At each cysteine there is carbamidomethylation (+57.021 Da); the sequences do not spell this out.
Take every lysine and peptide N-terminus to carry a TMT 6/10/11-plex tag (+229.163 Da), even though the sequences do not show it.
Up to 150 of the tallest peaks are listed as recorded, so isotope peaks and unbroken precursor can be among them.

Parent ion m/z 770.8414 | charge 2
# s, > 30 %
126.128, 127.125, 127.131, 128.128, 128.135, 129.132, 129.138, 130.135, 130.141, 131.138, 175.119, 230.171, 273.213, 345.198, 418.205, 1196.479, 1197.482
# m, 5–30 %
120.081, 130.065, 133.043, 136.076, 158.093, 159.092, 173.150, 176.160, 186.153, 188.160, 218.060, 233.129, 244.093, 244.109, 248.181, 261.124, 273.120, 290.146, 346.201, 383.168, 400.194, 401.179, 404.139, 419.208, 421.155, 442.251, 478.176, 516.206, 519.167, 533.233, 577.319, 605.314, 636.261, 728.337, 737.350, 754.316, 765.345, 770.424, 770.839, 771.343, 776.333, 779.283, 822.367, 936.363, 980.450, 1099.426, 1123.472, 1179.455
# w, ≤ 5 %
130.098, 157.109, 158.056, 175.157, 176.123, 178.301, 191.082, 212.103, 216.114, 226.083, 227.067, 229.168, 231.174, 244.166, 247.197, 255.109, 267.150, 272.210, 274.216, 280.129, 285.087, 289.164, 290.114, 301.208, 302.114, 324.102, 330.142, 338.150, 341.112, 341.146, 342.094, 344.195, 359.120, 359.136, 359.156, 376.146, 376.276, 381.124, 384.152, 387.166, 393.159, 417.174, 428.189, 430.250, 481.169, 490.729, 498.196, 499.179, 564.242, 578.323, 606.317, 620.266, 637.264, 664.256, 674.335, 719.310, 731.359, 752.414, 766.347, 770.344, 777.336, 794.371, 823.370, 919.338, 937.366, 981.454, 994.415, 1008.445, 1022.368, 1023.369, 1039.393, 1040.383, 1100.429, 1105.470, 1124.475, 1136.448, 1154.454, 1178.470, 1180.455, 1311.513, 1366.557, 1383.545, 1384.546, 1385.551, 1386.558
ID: DPYCGWDQDR
Probability: 99%
Competing matches: n/a
Modifications: only the fixed ones
Calculated monoisotopic mass: 1539.6615 Da
Error: +4.4 ppm
Share of listed intensity explained: 81%
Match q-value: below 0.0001
Protein match: Semaphorin-7A (Sema7a, Q9QUR8)
Position in protein: 506-515
Protein's organism: Mus musculus
Observed mass: 1539.668 Da
Peak assignments:
345.198 → b1
175.119 → y1
1196.479 → y9
418.205 → y3
128.135 → reporter ion
230.171 → tag ion
127.131 → reporter ion
127.125 → reporter ion
131.138 → reporter ion
130.135 → reporter ion
129.132 → reporter ion
130.141 → reporter ion
128.128 → reporter ion
1197.482 → y9 isotope
129.138 → reporter ion
126.128 → reporter ion
159.092 → Imm-W
158.093 → y1-NH3
822.367 → b5
771.343 → prec++ isotope
770.839 → prec++
577.319 → a3
233.129 → internal PY-CO
605.314 → b3
765.345 → b4
936.363 → y7
273.120 → y2-NH3
421.155 → internal PYC
1123.472 → b7
776.333 → y6
519.167 → internal CGWD
136.076 → Imm-Y
737.350 → a4
401.179 → y3-NH3
442.251 → b2
261.124 → internal PY
779.283 → internal PYCGWD
290.146 → y2
1179.455 → y9-NH3
400.194 → y3-H2O
478.176 → internal PYCG
1099.426 → y8
404.139 → internal CGW
244.093 → internal DQ
980.450 → a6
218.060 → internal CG
346.201 → b1 isotope
533.233 → y4
419.208 → y3 isotope
133.043 → Imm-C(cam)
244.109 → internal GW
516.206 → y4-NH3
1178.470 → y9-H2O
1105.470 → b7-H2O
937.366 → y7 isotope
823.370 → b5 isotope
1100.429 → y8 isotope
919.338 → y7-NH3
1124.475 → b7 isotope
324.102 → internal YC
1180.455 → y9-NH3 isotope
664.256 → internal PYCGW
359.120 → internal DQD
719.310 → y5
777.336 → y6 isotope
1008.445 → b6
606.317 → b3 isotope
176.123 → y1 isotope
981.454 → a6 isotope
157.109 → y1-H2O
359.136 → internal GWD
216.114 → internal GW-CO
302.114 → internal WD
381.124 → internal YCG
1366.557 → b9
794.371 → a5
578.323 → a3 isotope
231.174 → tag ion isotope
766.347 → b4 isotope

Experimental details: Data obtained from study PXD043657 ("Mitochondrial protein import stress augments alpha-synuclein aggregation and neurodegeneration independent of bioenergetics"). The sample is from Mus musculus. The sample: material: spinal cord, Triton X-100 insoluble fraction; extract: 0.5% Triton X-100 insoluble fraction. Proteolysis: trypsin. MS instrument: Orbitrap Fusion Lumos.